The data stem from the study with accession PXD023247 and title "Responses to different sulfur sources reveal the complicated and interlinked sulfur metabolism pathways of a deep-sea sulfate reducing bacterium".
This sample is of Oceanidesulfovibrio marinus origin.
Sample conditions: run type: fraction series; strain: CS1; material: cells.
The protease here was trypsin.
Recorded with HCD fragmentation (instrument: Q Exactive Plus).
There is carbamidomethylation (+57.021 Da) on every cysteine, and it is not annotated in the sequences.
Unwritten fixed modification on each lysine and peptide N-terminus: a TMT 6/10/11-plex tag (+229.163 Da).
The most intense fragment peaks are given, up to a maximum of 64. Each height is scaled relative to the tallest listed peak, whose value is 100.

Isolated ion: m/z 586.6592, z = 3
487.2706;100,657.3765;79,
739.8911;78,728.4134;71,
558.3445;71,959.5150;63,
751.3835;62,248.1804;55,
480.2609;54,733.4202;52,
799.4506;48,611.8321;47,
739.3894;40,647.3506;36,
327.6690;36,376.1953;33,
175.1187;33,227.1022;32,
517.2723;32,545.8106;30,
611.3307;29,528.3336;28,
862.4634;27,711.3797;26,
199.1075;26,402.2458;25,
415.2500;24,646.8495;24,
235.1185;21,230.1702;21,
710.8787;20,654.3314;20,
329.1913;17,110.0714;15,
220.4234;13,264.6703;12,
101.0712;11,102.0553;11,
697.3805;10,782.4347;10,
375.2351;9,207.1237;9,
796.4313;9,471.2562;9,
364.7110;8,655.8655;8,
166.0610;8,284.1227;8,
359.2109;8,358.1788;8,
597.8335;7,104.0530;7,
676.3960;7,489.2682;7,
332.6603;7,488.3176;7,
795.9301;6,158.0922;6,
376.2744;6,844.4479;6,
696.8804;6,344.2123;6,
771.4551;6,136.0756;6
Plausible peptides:
1. NALEAAPEGSTITVR | 0.99
Modifications: only the fixed ones | Elemental formula: C72[13C]4H129N20[15N]O26 | Monoisotopic mass: 1756.9522 Da | Matched intensity: 36% | Bond coverage: 12 of 14 | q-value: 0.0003
Annotated peaks:
m/z 102.0553: imm(E)
m/z 158.0922: y1-NH3
m/z 175.1187: y1
m/z 230.1702: tag ion
m/z 284.1227: PEG internal
m/z 344.2123: b1
m/z 375.2351: y3
m/z 415.2500: b2
m/z 471.2562: y9-H2O++
m/z 480.2609: y9++
m/z 488.3176: y4
m/z 528.3336: b3
m/z 657.3765: b4
m/z 676.3960: y6
m/z 728.4134: b5
m/z 733.4202: y7
m/z 771.4551: a6
m/z 799.4506: b6
m/z 844.4479: y8-H2O
m/z 862.4634: y8
m/z 959.5150: y9